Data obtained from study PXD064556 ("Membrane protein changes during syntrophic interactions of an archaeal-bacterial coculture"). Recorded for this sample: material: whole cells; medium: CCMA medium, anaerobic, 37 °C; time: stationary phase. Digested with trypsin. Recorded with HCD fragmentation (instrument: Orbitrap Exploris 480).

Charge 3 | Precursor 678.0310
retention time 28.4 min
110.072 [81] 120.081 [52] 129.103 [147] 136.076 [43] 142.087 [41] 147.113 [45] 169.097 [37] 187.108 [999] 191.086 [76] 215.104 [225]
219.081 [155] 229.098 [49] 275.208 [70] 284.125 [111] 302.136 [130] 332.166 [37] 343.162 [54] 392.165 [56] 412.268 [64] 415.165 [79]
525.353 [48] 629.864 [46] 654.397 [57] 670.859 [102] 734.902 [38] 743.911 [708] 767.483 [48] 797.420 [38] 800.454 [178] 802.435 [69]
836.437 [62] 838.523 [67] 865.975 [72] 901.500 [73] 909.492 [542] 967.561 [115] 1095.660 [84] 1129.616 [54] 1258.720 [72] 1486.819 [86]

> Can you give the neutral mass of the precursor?
Neutral mass: 2031.071 Da; formula: (m/z − 1.00728) × 3.

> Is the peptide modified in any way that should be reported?
No, none.

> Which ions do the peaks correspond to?
147.113 y(1), 275.208 y(2), 412.268 y(3), 525.353 y(4), 654.397 y(5), 767.483 y(6), 838.523 y(7), 967.561 y(8), 1095.660 y(9), 1258.720 y(10), 629.864 y(10)^2, 1486.819 y(12), 743.911 y(12)^2, 800.454 y(13)^2, 865.975 y(14)^2, 909.492 y(15)^2, 215.104 b(2), 302.136 b(3), 129.103 y(1)-18, 734.902 y(12)-18^2, 284.125 b(3)-18, 415.165 b(4)-18, 187.108 a(2), 191.086 int SM-28, 219.081 int SM, 332.166 int SML, 392.165 int PMY, 110.072 H immonium, 136.076 Y immonium

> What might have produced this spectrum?
  DVSMLPMYKEAIELHKK (confident)
Apparently also in the isolation window: INDLVNVAIEEK, charge 2, m/z 678.88; its peaks: 343.162 b(3), 802.435 y(7), 901.500 y(8), 1129.616 y(10)